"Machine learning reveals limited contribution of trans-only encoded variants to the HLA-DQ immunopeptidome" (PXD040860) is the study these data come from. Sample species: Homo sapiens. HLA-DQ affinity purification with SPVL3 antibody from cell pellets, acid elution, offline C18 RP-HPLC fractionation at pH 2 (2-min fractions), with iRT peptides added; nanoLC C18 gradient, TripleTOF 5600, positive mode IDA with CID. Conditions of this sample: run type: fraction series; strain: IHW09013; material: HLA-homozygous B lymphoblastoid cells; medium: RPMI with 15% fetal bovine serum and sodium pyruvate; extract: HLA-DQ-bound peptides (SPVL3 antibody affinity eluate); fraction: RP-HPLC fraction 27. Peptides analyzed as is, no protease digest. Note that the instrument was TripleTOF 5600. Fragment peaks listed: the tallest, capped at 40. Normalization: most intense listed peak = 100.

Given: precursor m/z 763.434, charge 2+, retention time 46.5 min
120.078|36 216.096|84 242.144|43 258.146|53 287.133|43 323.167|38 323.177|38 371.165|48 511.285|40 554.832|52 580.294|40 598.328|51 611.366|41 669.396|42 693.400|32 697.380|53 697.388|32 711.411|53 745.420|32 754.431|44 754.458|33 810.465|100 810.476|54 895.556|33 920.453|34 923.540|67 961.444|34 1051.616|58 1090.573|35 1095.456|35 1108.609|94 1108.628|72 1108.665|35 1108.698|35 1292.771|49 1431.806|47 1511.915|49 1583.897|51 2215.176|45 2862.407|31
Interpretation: VPGSVASVLLQGLAGGT
Conf.: high
Modified residues: none; Chemical formula: C67H116N18O22; Matched intensity: 42%; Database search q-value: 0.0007; Protein: Zinc transporter ZIP3 (SLC39A3, Q9BRY0); Observed mass: 1524.853 Da
Assigned peaks: 511.285 b6, 598.328 b7, 697.388 b8, 810.476 b9, 923.540 b10, 1051.616 b11, 1108.628 b12, 1292.771 b14, 216.096 y3-H2O, 287.133 y4-H2O, 323.167 b4-H2O, 580.294 b7-H2O, 669.396 a8, 895.556 a10, 754.431 prec-H2O^2, 258.146 int SVA